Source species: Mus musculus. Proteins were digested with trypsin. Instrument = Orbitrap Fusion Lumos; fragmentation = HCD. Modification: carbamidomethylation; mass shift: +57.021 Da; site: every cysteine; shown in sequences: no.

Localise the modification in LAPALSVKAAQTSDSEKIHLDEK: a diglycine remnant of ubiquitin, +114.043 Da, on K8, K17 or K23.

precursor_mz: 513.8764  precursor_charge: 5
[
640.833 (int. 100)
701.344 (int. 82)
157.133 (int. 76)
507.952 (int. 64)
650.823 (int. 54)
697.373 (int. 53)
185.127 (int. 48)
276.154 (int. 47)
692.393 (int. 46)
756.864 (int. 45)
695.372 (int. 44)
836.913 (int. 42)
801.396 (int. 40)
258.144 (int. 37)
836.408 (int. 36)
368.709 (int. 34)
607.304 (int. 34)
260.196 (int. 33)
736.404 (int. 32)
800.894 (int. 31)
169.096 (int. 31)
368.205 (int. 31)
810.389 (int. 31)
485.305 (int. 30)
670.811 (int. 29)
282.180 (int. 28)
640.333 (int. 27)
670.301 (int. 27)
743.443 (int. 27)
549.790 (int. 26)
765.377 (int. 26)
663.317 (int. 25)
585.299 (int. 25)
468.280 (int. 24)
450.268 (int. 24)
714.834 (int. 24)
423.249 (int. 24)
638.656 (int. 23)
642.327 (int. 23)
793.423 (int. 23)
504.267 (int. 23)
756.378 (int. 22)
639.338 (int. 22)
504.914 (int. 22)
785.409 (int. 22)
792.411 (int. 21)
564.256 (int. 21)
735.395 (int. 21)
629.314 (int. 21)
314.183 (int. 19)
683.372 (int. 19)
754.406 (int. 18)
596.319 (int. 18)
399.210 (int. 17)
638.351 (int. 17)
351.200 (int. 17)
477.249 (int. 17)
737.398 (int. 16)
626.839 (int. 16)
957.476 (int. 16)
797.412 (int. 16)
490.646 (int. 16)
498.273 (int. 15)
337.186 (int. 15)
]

The evidence from y11^2 at 650.823, y12^2 at 701.344 and y15^2 at 836.408 fits K8 and not K17. What is seen for y2 at 276.154, y11^2 at 650.823 and y12^2 at 701.344 fits K8 and does not fit K23. LAPALSVK[GG]AAQTSDSEKIHLDEK, with K8 as the site.

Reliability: almost certain
Peak annotations: 157.133 (a2); 185.127 (b2); 258.144 (y2-18); 276.154 (y2); 282.180 (b3); 468.280 (int. PALSV); 504.267 (y4); 549.790 (y9^2); 607.304 (y10^2); 638.656 (y16^3); 650.823 (y11^2); 701.344 (y12^2); 736.404 (y6-18); 754.406 (y6); 756.378 (y13-18^2); 756.864 (y13-17^2); 765.377 (y13^2); 800.894 (y14^2); 801.396 (y14^2 M+1); 836.408 (y15^2); 836.913 (y15^2 M+1); 957.476 (y16^2)
Probably co-isolated: LAQSNGWGVMVSHR [z=3] - 399.210 (y3); 498.273 (y4); 629.314 (y5); 785.409 (y7)